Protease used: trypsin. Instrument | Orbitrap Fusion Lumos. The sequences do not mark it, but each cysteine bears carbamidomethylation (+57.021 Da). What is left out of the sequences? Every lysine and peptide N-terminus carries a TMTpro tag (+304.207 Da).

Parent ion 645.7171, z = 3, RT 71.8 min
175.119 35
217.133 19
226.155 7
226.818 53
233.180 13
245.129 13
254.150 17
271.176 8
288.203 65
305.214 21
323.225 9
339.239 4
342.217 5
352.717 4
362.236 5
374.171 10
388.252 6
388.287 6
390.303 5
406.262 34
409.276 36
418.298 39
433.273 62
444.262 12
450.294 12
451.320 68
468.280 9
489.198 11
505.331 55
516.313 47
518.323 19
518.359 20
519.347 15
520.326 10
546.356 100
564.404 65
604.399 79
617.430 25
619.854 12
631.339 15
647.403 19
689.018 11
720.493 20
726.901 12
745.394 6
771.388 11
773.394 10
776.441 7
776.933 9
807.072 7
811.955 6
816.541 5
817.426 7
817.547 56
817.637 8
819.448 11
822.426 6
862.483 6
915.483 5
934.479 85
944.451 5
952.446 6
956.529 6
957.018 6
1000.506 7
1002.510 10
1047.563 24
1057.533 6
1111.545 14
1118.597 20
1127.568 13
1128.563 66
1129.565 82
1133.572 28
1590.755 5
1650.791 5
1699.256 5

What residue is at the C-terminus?
Lysine (K).

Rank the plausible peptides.
ITQGDDLAPGVLK (confident)

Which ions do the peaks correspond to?
254.150 [int. PGV], 305.214 [tag ion], 390.303 [a1], 409.276 [y5 2+], 418.298 [b1], 451.320 [y1], 519.347 [b2], 564.404 [y2], 647.403 [b3], 720.493 [y4], 817.547 [y5], 819.448 [b5], 934.479 [b6], 1047.563 [b7], 1118.597 [b8]

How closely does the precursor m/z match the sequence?
The expected m/z is 645.7184, making the error -2.0 ppm.